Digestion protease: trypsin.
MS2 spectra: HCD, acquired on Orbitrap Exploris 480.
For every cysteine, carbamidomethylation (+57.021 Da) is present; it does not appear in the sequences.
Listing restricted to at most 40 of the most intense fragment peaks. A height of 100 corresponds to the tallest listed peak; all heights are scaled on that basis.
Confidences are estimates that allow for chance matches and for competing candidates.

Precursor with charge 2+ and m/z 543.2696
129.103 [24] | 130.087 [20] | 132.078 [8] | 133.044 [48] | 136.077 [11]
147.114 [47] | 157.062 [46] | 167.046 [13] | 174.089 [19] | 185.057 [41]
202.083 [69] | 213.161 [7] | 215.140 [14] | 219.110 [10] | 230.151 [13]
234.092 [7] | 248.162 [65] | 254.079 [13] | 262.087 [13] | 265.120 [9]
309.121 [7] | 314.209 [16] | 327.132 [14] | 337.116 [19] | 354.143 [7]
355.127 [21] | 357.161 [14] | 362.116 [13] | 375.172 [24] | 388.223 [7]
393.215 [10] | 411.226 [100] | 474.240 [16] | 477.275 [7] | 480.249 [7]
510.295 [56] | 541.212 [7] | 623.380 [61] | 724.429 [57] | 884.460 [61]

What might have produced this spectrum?
SNCTLVYTK
Posterior probability: 99%

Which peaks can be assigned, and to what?
y1-H2O 129.103, y1-NH3 130.087, Imm-C(cam) 133.044, Imm-Y 136.077, y1 147.114, a2 174.089, b2-NH3 185.057, b2 202.083, int. LV 213.161, int. TL 215.140, y2-H2O 230.151, int. CT-CO 234.092, y2 248.162, int. CT 262.087, int. YT 265.120, int. TLV 314.209, int. CTL-H2O 357.161, b3 362.116, int. CTL 375.172, y3-H2O 393.215, y3 411.226, int. CTLV 474.240, int. TLVY 477.275, y4 510.295, y5 623.380, y6 724.429, y7 884.460

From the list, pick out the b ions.
b2 and b3.

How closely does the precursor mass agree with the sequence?
With a calculated m/z of 543.2684, the error comes to +2.2 ppm.

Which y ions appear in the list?
y1, y2, y3, y4, y5, y6 and y7.

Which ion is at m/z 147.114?
m/z 147.114 = y1; the last residue (K), charge 1+.